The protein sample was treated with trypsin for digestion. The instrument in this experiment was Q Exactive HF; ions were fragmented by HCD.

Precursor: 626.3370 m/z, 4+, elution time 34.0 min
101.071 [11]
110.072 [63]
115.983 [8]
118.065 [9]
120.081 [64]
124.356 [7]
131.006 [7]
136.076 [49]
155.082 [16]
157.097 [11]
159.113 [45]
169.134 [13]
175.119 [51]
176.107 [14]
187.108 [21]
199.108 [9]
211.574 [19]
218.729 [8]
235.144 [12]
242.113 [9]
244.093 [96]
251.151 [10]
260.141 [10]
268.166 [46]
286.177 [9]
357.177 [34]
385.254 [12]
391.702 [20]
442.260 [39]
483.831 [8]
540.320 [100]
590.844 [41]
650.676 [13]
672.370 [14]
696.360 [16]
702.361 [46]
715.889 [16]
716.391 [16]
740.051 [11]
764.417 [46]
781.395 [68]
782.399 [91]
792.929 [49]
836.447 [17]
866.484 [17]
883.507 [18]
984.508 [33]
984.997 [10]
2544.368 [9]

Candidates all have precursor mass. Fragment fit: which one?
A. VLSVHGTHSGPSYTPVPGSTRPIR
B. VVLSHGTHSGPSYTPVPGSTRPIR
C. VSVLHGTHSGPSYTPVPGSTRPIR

VSVLHGTHSGPSYTPVPGSTRPIR, listed as C. b and y ions with a match: 11 for A, 11 for B and 13 for C.

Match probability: 99%
Ion assignments:
110.072: Imm-H
136.076: Imm-Y
155.082: int GP
159.113: a2
175.119: y1
187.108: b2
199.108: int TP
242.113: int SGP
251.151: int LH
268.166: b3-H2O
286.177: b3
385.254: y3
442.260: y8 2+
540.320: y10 2+
590.844: y11 2+
672.370: y12 2+
715.889: y13 2+
716.391: y13 2+ isotope
764.417: y14 2+
792.929: y15 2+
836.447: y16 2+
866.484: y8-NH3
883.507: y8